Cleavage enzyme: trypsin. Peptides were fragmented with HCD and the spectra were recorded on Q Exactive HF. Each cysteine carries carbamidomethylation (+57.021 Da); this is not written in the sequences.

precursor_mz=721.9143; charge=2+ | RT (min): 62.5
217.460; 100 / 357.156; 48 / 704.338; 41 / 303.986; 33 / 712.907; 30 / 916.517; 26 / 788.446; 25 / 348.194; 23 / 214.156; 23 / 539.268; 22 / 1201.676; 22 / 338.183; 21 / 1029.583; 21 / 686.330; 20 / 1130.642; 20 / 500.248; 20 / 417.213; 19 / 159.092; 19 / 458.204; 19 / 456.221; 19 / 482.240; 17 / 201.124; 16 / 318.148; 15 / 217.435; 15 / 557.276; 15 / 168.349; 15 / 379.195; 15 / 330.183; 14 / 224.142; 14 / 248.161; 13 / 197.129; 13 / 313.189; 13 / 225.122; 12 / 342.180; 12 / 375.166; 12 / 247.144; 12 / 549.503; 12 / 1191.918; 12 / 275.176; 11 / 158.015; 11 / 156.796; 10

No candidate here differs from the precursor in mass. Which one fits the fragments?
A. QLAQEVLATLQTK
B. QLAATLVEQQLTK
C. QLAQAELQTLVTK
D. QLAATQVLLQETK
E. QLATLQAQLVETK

Best fit: E

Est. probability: 99%
Peak labels: 712.907 = parent-H2O^2, 916.517 = y8, 788.446 = y7, 214.156 = a2, 1201.676 = y11, 1029.583 = y9, 1130.642 = y10, 224.142 = b2-H2O, 248.161 = y2, 313.189 = b3, 225.122 = b2-NH3